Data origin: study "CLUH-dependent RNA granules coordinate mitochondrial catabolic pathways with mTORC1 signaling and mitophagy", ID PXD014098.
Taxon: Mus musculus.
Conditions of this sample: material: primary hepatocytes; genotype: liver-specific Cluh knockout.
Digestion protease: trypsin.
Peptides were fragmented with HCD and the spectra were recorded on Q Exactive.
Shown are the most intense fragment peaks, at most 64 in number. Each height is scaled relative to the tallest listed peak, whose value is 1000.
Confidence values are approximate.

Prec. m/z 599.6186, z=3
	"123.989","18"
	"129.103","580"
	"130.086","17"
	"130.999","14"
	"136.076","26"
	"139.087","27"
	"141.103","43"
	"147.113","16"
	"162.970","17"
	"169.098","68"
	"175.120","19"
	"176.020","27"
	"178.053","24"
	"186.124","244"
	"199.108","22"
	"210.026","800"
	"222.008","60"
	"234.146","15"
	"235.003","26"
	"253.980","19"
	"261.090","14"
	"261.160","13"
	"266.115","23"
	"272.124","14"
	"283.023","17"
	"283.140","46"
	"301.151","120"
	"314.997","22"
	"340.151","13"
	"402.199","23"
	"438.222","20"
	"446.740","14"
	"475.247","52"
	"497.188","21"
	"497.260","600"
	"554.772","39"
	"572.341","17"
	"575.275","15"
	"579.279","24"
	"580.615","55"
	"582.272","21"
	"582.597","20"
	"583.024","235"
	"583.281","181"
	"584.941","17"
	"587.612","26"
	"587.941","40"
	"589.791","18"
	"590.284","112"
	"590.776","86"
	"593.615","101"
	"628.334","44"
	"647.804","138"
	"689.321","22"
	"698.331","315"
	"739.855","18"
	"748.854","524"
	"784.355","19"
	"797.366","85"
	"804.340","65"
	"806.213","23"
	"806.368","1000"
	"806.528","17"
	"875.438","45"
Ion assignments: [(175.120, "y1 +R"), (446.740, "y7²⁺"), (497.260, "y8²⁺ +T"), (554.772, "y9²⁺ +D"), (583.281, "y10²⁺ +G"), (647.804, "y11²⁺ +E"), (698.331, "y12²⁺ +T"), (748.854, "y13²⁺ +T"), (806.368, "y14²⁺ +D"), (580.615, "y15³⁺ +K"), (186.124, "b2 +GK"), (301.151, "b3 +D"), (402.199, "b4 +T"), (804.340, "b8"), (875.438, "y7-NH3"), (438.222, "y7-NH3²⁺"), (739.855, "y13-H2O²⁺"), (797.366, "y14-H2O²⁺"), (169.098, "b2-NH3"), (283.140, "b3-H2O"), (593.615, "parent-H2O³⁺"), (199.108, "int. TP")]
Hits: {"GKDTTEGDTPERTFSR": "99%"}
Chemical formula: C73H117N23O30; Calculated monoisotopic mass: 1795.8337 Da; Bonds covered: 10 of 15; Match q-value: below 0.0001; Source protein: Bile salt export pump (Abcb11, Q9QY30); Precursor neutral mass: 1795.834 Da